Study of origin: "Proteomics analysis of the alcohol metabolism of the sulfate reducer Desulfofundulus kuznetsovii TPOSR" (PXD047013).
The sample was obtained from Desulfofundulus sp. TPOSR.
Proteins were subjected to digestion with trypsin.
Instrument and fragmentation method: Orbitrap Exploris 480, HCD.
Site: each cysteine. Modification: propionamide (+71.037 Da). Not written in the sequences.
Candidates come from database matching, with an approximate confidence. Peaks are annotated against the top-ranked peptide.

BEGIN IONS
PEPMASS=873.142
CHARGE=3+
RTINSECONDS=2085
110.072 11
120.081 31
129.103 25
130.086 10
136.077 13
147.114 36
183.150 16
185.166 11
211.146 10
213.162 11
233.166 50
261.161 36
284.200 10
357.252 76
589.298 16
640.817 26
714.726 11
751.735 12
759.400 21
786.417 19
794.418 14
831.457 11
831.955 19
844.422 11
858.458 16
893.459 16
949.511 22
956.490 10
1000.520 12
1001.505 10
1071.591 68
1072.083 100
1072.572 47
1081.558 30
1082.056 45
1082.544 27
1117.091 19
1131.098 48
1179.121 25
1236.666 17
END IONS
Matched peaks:
110.072: Imm-H
120.081: Imm-F
129.103: y1-H2O
130.086: y1-NH3
136.077: Imm-Y
147.114: y1
183.150: int PL-CO
211.146: int PL
233.166: a2
261.161: b2
357.252: y3
786.417: y21^3+
831.457: y15^2+
831.955: y15^2+ isotope
949.511: y17^2+
956.490: b8
1071.591: y19^2+
1072.083: y19^2+ isotope
1081.558: b19^2+
1082.056: b19^2+ isotope
1131.098: b20^2+
1179.121: y21^2+
Ranked matches:
- FLSQPFHVAEQFTGRPGVYVPLK [90%]
Modifications: none; Residues whose order the peaks leave open: F1-L2, S3-Q4, P5-F6, H7-V8, A9-Y19, P21-L22